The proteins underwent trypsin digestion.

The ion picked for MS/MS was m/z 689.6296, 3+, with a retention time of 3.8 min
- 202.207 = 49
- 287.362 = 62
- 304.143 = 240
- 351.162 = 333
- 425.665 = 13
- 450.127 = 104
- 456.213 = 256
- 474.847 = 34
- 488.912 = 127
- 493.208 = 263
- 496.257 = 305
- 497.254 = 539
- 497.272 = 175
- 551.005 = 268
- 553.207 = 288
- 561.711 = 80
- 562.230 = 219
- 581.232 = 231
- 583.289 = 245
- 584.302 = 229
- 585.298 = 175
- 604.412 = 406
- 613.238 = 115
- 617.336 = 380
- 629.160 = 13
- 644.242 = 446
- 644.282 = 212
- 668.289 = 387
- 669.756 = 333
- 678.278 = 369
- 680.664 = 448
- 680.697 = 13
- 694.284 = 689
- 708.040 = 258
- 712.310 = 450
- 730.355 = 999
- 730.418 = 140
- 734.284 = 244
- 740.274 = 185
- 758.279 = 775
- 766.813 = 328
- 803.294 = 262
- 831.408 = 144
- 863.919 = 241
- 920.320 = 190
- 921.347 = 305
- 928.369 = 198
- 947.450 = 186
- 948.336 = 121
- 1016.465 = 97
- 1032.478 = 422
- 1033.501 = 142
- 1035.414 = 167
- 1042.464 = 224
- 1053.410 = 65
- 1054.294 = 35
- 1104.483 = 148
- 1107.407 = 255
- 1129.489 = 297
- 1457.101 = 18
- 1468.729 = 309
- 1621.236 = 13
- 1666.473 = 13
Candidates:
  HM(ox)ASNSNYNSNTFSPSHR [firm]
Calculated monoisotopic mass: 2065.8660 Da; Intensity explained: 43%; Bond coverage: 9 of 17; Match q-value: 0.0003; Protein match: PRE-binding protein, putative (PREBP, A0A0Y9YD91); Species: Plasmodium berghei; Measured neutral mass: 2065.867 Da; Stretches of unproven order: H1-S6, P15-R18
Assignments: 496.257 y4, 583.289 y5, 730.355 y6, 831.408 y7, 1032.478 y9, 712.310 y12²⁺, 644.242 b6, 758.279 b7, 921.347 b8, 561.711 b10²⁺, 1129.489 y10-NH3, 493.208 b5-CH4SO, 694.284 b7-CH4SO, 740.274 b7-H2O, 553.207 b10-NH3²⁺, 734.284 b13-NH3²⁺, 668.289 prec-CH4SO³⁺